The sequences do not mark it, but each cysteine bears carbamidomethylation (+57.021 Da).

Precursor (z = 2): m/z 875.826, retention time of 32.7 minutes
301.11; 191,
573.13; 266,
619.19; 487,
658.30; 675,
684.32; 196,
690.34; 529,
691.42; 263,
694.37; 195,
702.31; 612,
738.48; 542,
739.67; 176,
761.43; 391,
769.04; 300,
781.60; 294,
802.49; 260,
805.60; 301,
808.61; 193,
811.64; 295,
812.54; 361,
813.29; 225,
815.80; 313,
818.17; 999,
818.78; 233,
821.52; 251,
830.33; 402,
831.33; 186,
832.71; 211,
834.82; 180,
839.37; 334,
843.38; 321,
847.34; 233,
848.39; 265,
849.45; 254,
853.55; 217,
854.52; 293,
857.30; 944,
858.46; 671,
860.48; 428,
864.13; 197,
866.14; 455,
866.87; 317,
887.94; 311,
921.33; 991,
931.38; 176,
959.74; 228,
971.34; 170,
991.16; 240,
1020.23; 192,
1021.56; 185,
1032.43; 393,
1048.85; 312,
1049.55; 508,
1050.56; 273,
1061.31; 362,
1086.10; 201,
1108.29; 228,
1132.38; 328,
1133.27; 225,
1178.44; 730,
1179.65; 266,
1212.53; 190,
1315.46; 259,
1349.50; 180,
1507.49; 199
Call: DCCHEQCAAGCTGPK (99%)
PTMs: only the fixed ones; Elemental formula: C65H103N23O26S4; Calculated mass: 1749.6327 Da; Share of listed intensity explained: 42%; Bond coverage: 11 of 14; Specificity: one end was not made by the enzyme; Order not shown by the fragments: D1-C2, G10-C11, P14-K15
Fragment matches: y3 = 301.11, b4 = 573.13, y6 = 619.19, y12++ = 658.30, b5-H2O = 684.32, y7 = 690.34, y7 iso1 = 691.42, b5 = 702.31, y13++ = 738.48, y8 = 761.43, b6 = 830.33, b6 iso1 = 831.33, precursor-H2O++ = 866.87, y9 = 921.33, y10 = 1049.55, y10 iso1 = 1050.56, b8 = 1061.31, b9 = 1132.38, b9 iso1 = 1133.27, y11 = 1178.44, y12 = 1315.46, b11 = 1349.50, b13 = 1507.49

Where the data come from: The biological material was derived from Canis lupus familiaris. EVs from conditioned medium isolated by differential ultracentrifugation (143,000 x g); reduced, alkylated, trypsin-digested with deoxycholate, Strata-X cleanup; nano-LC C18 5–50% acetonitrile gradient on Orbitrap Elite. The digest was prepared with trypsin. Instrument = LTQ Orbitrap Elite. MS2 resolution: low (0.5 m/z tolerance).